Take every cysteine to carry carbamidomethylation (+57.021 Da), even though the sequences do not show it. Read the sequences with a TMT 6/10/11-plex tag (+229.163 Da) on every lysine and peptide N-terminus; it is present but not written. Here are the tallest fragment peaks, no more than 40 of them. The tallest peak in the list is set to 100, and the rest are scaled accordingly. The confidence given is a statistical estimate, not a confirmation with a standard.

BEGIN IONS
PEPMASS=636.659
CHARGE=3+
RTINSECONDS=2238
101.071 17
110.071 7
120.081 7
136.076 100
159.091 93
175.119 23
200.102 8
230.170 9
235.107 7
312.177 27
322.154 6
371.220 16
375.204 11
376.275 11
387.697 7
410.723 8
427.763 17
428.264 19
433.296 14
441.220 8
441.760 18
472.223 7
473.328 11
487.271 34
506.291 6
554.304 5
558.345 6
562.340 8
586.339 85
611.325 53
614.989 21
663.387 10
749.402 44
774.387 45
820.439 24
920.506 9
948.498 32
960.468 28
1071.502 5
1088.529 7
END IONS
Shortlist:
1. DAAVYAQWYGLEHR [secure]
PTMs: only the fixed ones | Molecular formula: C85[13C]4H127N22[15N]O24 | Monoisotopic mass: 1906.9529 Da | From protein: N-acetyl-gamma-glutamyl-phosphate reductase (argC, A0A6P1ZKI7) | Species: Oceanidesulfovibrio marinus
Peak annotations:
- 101.071: Imm-Q
- 110.071: Imm-H
- 136.076: Imm-Y
- 159.091: Imm-W
- 175.119: y(1)
- 200.102: int(AQ)
- 230.170: whole tag
- 235.107: int(YA)
- 312.177: y(2)
- 387.697: y(6)^2+
- 441.220: y(3)
- 472.223: y(7)-NH3^2+
- 487.271: b(3)
- 554.304: y(4)
- 558.345: a(4)
- 586.339: b(4)
- 611.325: y(5)
- 749.402: b(5)
- 774.387: y(6)
- 820.439: b(6)
- 920.506: a(7)
- 948.498: b(7)
- 960.468: y(7)
- 1071.502: y(8)-NH3
- 1088.529: y(8)

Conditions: Species of origin: Oceanidesulfovibrio marinus. Sample details: run type: fraction series; strain: CS1; material: cells. Proteins were digested with trypsin. Spectra were recorded on Q Exactive Plus using HCD fragmentation.